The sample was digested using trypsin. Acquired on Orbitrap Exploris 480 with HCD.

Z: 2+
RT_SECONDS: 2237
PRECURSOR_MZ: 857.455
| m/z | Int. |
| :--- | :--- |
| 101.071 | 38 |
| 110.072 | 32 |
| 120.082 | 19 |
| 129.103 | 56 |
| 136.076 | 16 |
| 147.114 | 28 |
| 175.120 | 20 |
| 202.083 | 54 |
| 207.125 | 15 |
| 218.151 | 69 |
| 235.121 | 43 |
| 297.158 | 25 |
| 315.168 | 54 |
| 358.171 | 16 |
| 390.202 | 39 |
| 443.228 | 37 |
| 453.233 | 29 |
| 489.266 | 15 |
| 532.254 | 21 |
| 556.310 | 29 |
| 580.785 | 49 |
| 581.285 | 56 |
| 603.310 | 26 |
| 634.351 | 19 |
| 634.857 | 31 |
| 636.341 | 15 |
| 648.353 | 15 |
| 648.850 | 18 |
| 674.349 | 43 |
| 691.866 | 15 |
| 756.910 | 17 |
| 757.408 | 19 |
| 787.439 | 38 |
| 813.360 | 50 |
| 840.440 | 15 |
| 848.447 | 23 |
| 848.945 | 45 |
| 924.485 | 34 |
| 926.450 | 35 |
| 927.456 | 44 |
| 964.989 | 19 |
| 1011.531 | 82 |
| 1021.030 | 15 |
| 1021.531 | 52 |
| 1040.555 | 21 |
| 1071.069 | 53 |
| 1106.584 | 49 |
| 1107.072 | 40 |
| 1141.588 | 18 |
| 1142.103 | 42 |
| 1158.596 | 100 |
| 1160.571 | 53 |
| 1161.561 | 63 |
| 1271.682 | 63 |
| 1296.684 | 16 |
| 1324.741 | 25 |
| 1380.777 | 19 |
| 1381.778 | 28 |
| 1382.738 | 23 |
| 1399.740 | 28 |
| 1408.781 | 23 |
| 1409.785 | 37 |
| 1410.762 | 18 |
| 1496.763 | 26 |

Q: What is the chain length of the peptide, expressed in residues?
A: Residue count: 16.

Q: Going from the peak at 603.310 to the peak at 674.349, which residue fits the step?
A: The two peaks differ by 71.039; this matches alanine (A), residue mass 71.037.

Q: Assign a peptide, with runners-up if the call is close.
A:
1. NSLQLFSHLANVGDAK - 99%

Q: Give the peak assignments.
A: y1 +K 147.114; y2 +A 218.151; y4 +GD 390.202; y5 +V 489.266; y6 +N 603.310; y7 +A 674.349; y8 +L 787.439; y9 +H 924.485; y10 +S 1011.531; y11 +F 1158.596; y12 +L 1271.682; y12 2+ 636.341; y13 +Q 1399.740; y14 2+ +L 756.910; b2 +NS 202.083; b3 +L 315.168; b4 +Q 443.228; b5 +L 556.310; b8 +FSH 927.456; b9 +L 1040.555; b14 1496.763; y1-H2O 129.103; y13-NH3 2+ 691.866; b3-H2O 297.158; parent-H2O 2+ 848.447; parent-NH3 2+ 848.945; imm. Q 101.071; imm. H 110.072; imm. F 120.082; y14 2+ 13C 757.408

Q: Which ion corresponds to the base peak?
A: m/z 1158.596, ion y11, the last 11 residues (FSHLANVGDAK), charge 1+.

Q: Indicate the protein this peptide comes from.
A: O-succinylhomoserine sulfhydrylase (DEACI_1036, A0A8S0VW37), residues 360 to 375.

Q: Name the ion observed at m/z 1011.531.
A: The signal at m/z 1011.531 is annotated y10: the last 10 residues (SHLANVGDAK), charge 1+.

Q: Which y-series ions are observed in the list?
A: y1, y2, y4, y5, y6, y7, y8, y9, y10, y11, y12, y13 and y14.